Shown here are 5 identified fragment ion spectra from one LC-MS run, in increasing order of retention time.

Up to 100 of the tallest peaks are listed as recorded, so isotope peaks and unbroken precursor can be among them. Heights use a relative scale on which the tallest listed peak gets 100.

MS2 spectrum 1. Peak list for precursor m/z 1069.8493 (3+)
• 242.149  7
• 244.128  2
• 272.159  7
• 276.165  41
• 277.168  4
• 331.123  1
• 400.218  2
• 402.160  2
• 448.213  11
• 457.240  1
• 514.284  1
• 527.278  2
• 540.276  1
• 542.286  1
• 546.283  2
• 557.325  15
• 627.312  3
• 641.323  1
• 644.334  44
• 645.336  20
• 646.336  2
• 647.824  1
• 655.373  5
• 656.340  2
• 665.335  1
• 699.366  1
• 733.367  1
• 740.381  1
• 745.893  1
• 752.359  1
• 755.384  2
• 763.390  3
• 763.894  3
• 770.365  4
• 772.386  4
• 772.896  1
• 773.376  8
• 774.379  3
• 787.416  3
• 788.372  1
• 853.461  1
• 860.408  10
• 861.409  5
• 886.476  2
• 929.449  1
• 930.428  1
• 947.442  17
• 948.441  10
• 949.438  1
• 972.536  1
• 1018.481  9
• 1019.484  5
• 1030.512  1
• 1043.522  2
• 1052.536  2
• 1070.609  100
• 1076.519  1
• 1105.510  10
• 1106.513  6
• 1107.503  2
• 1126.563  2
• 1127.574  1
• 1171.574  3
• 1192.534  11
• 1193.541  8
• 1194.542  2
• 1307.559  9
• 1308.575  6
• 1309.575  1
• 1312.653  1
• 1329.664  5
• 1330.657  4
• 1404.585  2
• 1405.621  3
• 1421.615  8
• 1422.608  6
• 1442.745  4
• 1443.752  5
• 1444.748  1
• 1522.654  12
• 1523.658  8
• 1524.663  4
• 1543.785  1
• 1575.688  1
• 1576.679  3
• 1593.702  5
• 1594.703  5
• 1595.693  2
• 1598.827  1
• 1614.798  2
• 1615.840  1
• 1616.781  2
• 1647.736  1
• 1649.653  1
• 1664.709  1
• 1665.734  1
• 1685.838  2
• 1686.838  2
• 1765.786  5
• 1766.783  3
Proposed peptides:
* SALQGTTEKPTGSAITAATNDSSASSEPVGDTR: 99%
Annotation: internal LQ (242.149), internal TAA (244.128), b3 (272.159), y2 (276.165), y2 13C (277.168), internal TND (331.123), b4 (400.218), internal ATND (402.160), y4 (448.213), b5 (457.240), internal PTGSAI (527.278), b6-H2O (540.276), y6-NH3 (627.312), b7-H2O (641.323), y6 (644.334), y6 13C (645.336), y6 13C2 (646.336), b14-H2O++ (656.340), b14++ (665.335), b16-H2O++ (763.390), b16-NH3++ (763.894), b8-H2O (770.365), b16++ (772.386), y7 (773.376), y7 13C (774.379), b8 (788.372), y8 (860.408), y8 13C (861.409), y9-NH3 (930.428), y9 (947.442), y9 13C (948.441), y9 13C2 (949.438), y10 (1018.481), y10 13C (1019.484), y11 (1105.510), y11 13C (1106.513), b12 (1171.574), y12 (1192.534), y12 13C (1193.541), y12 13C2 (1194.542), y13 (1307.559), b14-NH3 (1312.653), b14 (1329.664), b14 13C (1330.657), y14-NH3 (1404.585), y14 (1421.615), y14 13C (1422.608), b15 (1442.745), b15 13C (1443.752), b15 13C2 (1444.748), y15 (1522.654), y15 13C (1523.658), y15 13C2 (1524.663), b16 (1543.785), y16-H2O (1575.688), y16-NH3 (1576.679), y16 (1593.702), y16 13C (1594.703), y16 13C2 (1595.693), y17 (1664.709), b18 (1685.838), b18 13C (1686.838), y18 (1765.786), y18 13C (1766.783)

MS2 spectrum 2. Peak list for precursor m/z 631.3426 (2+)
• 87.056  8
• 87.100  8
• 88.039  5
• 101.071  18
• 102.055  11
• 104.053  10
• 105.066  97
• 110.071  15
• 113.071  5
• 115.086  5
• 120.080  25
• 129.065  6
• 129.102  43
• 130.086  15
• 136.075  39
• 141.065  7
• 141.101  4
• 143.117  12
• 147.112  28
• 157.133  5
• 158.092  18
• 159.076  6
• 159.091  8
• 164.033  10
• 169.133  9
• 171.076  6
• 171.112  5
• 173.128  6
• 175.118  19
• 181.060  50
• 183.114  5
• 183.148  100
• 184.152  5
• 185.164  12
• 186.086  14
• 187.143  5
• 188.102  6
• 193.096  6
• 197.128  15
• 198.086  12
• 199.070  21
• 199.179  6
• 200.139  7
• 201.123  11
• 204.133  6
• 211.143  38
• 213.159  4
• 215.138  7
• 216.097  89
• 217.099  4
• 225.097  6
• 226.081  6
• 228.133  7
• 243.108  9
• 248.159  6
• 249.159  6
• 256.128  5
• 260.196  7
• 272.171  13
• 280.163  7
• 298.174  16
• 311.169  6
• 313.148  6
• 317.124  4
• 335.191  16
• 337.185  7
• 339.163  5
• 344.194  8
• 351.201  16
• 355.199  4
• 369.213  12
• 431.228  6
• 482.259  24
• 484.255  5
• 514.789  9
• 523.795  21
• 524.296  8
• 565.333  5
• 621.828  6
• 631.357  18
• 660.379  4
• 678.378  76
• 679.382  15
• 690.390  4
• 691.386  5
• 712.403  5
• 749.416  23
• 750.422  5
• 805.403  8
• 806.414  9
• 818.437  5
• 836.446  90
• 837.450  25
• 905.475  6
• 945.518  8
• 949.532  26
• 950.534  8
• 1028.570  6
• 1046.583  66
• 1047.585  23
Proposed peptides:
* SQPLSAPVFSTK: 99%
Annotation: imm. Q (101.071), imm. F (120.080), y1-H2O (129.102), y1-NH3 (130.086), y1 (147.112), a2 (188.102), b2-H2O (198.086), b2-NH3 (199.070), b2 (216.097), b2 13C (217.099), y2 (248.159), internal SAP (256.128), internal PLS-H2O (280.163), internal PLS (298.174), b3 (313.148), y3 (335.191), internal PVF (344.194), internal SAPV (355.199), internal PLSA (369.213), internal PVFS (431.228), y4 (482.259), y10-H2O++ (514.789), y10++ (523.795), y10++ 13C (524.296), internal PLSAPV (565.333), y6 (678.378), y6 13C (679.382), y7 (749.416), y7 13C (750.422), y8-H2O (818.437), y8 (836.446), y8 13C (837.450), y9 (949.532), y9 13C (950.534), y10-H2O (1028.570), y10 (1046.583), y10 13C (1047.585)

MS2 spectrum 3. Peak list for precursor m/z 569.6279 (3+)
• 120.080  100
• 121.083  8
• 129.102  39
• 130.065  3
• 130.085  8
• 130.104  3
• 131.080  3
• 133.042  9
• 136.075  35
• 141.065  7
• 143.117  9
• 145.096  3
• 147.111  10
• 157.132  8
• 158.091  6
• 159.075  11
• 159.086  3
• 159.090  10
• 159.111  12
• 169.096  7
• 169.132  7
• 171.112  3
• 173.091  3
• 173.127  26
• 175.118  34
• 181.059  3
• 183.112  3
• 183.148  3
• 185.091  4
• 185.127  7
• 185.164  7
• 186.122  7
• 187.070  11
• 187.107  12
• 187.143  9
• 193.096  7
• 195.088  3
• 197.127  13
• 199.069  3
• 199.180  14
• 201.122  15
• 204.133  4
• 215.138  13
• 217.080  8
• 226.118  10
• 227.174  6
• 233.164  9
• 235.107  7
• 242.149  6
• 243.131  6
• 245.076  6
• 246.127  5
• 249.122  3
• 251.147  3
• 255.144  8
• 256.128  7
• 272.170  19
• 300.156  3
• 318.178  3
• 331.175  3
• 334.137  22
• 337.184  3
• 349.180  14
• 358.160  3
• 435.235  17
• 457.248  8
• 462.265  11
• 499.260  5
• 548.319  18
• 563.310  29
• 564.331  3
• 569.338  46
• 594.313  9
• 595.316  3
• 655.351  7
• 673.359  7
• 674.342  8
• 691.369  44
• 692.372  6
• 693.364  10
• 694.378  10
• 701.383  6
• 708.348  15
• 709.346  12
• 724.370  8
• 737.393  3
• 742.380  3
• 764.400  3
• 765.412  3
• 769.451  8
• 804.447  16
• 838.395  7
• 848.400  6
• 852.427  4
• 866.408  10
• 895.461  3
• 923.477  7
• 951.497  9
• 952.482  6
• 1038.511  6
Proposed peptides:
* FTIHGVSVGTC(cam)LYPR: 99%
Annotation: imm. F (120.080), imm. F 13C (121.083), imm. C(cam) (133.042), imm. Y (136.075), y1-NH3 (158.091), y1 (175.118), b2 (249.122), y2-NH3 (255.144), y2 (272.170), y3 (435.235), b4 (499.260), y4 (548.319), b6 (655.351), y5 (708.348), y5 13C (709.346), b7-H2O (724.370), b7 (742.380), y7-H2O (848.400), y7 (866.408)

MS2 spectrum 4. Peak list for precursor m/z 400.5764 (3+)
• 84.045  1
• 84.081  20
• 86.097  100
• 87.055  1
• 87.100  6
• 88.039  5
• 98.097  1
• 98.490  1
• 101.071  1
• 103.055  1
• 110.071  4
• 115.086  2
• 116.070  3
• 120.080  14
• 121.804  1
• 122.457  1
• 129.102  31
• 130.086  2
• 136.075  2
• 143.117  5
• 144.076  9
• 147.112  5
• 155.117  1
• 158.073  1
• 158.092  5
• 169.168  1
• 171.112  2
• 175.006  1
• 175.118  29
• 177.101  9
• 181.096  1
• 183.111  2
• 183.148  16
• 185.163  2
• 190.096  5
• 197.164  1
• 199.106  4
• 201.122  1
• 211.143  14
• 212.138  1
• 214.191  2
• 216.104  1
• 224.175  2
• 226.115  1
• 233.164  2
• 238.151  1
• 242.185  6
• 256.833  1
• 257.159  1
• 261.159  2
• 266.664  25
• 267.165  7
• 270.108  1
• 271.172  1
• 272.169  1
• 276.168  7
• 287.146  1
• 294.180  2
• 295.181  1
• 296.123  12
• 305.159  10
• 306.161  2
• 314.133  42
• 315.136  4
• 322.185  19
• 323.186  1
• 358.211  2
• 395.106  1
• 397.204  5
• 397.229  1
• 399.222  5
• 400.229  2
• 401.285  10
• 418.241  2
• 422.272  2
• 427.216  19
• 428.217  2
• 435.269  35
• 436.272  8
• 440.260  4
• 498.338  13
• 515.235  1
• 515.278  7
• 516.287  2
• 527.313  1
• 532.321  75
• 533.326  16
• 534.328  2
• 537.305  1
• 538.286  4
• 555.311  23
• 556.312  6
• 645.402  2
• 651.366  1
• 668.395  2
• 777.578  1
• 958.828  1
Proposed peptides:
* KLPTDLPLFR: 99%
Annotation: imm. K-NH3 (84.081), imm. L/I (86.097), imm. L/I 13C (87.100), imm. D (88.039), imm. F (120.080), y1-NH3 (158.092), internal PT-CO (171.112), y1 (175.118), internal PT-H2O (181.096), internal LP-CO (183.148), internal PT (199.106), internal LP (211.143), a2 (214.191), b2-H2O (224.175), internal LF-CO (233.164), b2 (242.185), internal LF (261.159), y4++ (266.664), y4++ 13C (267.165), internal PTD-H2O (296.123), y2-NH3 (305.159), y2-NH3 13C (306.161), internal PTD (314.133), internal PTD 13C (315.136), y2 (322.185), y2 13C (323.186), internal PLF (358.211), y3-NH3 (418.241), b4-H2O (422.272), internal LPTD (427.216), internal LPTD 13C (428.217), y3 (435.269), y3 13C (436.272), a5 (527.313), y4 (532.321), y4 13C (533.326), y4 13C2 (534.328), b5-H2O (537.305), b5-NH3 (538.286), b5 (555.311), b5 13C (556.312), y5 (645.402), b6-NH3 (651.366), b6 (668.395)

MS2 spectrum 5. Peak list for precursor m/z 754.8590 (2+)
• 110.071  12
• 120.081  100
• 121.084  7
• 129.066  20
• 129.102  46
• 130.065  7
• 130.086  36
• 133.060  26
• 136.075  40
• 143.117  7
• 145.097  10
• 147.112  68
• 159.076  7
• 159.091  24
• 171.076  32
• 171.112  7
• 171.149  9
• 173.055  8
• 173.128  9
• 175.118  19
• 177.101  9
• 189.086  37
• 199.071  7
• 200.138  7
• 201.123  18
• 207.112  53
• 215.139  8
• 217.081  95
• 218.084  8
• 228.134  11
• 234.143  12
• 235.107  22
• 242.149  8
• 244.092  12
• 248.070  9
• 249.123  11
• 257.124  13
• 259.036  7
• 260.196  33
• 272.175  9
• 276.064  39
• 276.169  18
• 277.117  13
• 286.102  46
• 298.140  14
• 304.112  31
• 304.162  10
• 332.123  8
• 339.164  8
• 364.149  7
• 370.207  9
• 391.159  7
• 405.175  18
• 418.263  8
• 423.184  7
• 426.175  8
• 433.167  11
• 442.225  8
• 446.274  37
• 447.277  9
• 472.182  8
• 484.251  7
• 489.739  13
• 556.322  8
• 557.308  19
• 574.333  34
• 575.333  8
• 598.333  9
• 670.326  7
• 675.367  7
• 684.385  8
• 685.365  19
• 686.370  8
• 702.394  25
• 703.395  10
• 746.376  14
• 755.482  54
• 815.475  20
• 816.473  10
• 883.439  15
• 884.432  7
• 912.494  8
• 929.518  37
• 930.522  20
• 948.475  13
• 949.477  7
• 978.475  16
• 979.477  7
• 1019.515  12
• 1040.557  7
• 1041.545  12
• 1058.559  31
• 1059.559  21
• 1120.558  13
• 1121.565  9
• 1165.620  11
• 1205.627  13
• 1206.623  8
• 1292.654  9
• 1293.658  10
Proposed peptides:
* DC(cam)LTAC(cam)LEQALSK: 90%
Annotation: y1-H2O (129.102), y1-NH3 (130.086), y1 (147.112), y2 (234.143), a2 (248.070), b2 (276.064), y4 (418.263), b4-H2O (472.182), y6 (675.367), y8 (948.475), y8 13C (949.477), y9 (1019.515), y10 (1120.558), y10 13C (1121.565)

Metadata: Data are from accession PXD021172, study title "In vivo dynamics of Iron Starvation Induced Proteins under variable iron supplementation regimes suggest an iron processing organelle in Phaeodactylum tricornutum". The sample comes from Phaeodactylum tricornutum. Recorded for this sample: material: cells. Protein digestion was performed with trypsin. Tandem mass spectra were obtained on Q Exactive Plus.